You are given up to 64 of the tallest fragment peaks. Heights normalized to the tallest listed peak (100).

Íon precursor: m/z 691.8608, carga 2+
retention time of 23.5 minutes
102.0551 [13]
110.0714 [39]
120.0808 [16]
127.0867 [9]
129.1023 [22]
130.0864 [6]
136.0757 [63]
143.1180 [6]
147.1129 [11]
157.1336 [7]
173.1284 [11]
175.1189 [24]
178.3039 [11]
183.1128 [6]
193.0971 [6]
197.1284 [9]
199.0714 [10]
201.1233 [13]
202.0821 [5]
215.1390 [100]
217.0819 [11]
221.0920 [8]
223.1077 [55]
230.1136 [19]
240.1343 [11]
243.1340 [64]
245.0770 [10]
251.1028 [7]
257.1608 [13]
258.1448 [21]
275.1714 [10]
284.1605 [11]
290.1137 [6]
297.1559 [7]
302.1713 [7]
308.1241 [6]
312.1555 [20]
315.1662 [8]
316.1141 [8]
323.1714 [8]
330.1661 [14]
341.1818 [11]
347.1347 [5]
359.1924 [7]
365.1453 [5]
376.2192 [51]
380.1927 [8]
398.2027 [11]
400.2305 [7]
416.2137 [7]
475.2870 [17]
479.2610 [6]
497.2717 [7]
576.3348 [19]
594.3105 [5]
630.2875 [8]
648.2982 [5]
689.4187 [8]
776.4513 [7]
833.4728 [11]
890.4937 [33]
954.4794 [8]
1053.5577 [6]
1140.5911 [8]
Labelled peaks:
102.06 → immonium E
129.10 → y1-H2O
130.09 → y1-NH3
136.08 → immonium Y
147.11 → y1
173.13 → SL-CO internal
183.11 → SL-H2O internal
193.10 → YG-CO internal
199.07 → ES-H2O internal
201.12 → SL internal
202.08 → GGS internal
215.14 → a2
217.08 → ES internal
221.09 → YG internal
223.11 → SY-CO internal
230.11 → TQ internal
243.13 → b2
251.10 → SY internal
257.16 → y2-H2O
258.14 → y2-NH3
275.17 → y2
290.11 → SYG-H2O internal
302.17 → a3
308.12 → SYG internal
312.16 → b3-H2O
315.17 → GGSL internal
330.17 → b3
359.19 → y3-NH3
365.15 → SYGG internal
376.22 → y3
475.29 → y4
576.33 → y5
689.42 → y6
776.45 → y7
833.47 → y8
890.49 → y9
1053.56 → y10
1140.59 → y11
What it could be: {"LESYGGSLTVTQK": "99%"}
Modifications: none
Formula: C60H99N15O22
Theoretical neutral mass: 1381.7089 Da
Error: -1.3 ppm
Share of listed intensity explained: 73%
Bonds covered: 11 of 12
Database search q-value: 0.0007
Protein's organism: Scylla paramamosain
Observed mass: 1381.707 Da

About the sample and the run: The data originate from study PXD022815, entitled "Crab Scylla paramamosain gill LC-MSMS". Sample source (organism): Scylla paramamosain. Label-free proteomics of mud crab gills to study responses to low (5 ppt) and high (33 ppt) salinity compared with 25 ppt control, after 6 hours and 10 days of exposure. Three individuals per group were sampled. The protein sample was treated with trypsin for digestion. How were the spectra acquired? On Orbitrap Fusion Lumos, using HCD.